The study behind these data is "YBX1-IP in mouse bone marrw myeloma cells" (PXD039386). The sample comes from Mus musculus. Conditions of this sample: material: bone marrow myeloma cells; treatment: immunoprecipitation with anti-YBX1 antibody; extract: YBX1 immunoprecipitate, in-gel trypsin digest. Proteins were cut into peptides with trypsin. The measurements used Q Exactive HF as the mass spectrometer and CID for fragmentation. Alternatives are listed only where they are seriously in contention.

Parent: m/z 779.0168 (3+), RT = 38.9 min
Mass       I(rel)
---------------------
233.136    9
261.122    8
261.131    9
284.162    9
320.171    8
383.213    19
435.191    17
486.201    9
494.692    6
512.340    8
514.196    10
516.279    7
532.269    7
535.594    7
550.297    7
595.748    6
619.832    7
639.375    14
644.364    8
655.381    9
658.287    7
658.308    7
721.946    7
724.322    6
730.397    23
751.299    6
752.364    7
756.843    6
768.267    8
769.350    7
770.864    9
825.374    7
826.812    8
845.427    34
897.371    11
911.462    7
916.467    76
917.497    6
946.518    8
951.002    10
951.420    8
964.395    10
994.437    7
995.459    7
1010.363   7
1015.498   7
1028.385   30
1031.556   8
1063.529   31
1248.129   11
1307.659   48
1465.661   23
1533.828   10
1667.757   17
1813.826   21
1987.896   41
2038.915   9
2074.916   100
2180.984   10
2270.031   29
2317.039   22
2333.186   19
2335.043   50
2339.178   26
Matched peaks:
383.213 → y3
730.397 → y6
845.427 → y7
916.467 → y8
1063.529 → y9
532.269 → y9^2
1307.659 → y11
769.350 → y13^2
1813.826 → y15
1987.896 → y17
994.437 → y17^2
2074.916 → y18
261.122 → b2
435.191 → b4
1028.385 → b9
825.374 → y14-NH3^2
284.162 → b3-CH4SO
964.395 → b9-CH4SO
1010.363 → b9-H2O
233.136 → a2
2335.043 → prec
Hits:
- M(ox)LSSSFEDDPFFADSFLAHR | high
Formula: C105H147N25O34S | Mass error: +1.0 ppm | Share of listed intensity explained: 56% | Cleavages seen: 11 of 19 | Order not fixed by the main ion series: M1-L2, F6-E7, P10-F11, S15-L17, A18-R20